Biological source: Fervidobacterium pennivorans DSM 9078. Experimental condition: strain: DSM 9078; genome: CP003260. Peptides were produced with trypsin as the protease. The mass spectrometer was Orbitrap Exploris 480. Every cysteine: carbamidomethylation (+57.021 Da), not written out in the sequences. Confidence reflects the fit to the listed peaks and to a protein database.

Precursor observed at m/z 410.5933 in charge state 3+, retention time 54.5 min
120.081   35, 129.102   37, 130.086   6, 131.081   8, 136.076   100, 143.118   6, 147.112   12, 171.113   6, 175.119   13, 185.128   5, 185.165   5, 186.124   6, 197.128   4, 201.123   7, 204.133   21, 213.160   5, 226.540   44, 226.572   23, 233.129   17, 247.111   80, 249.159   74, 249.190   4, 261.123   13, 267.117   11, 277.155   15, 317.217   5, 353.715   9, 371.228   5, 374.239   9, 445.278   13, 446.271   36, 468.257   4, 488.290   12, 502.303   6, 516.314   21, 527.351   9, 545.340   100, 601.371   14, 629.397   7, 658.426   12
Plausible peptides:
  M(+15.99)KVLILAAGLGK 0.90
Modified residues: oxidation on M1 | Molecular formula: C56H104N14O14S | Matched intensity: 20% | Backbone bonds with an ion: 8 of 11 | Protein: Bifunctional protein GlmU (glmU, H9UBV2) | Organism: Fervidobacterium pennivorans | Residues the ladder does not order: M1-L4
Matched peaks: 129.10 = y1-18 | 130.09 = y1-17 | 147.11 = y1 | 186.12 = y2-18 | 204.13 = y2 | 317.22 = y3 | 374.24 = y4 | 445.28 = y5 | 488.29 = b4 | 516.31 = y6 | 601.37 = b5 | 629.40 = y7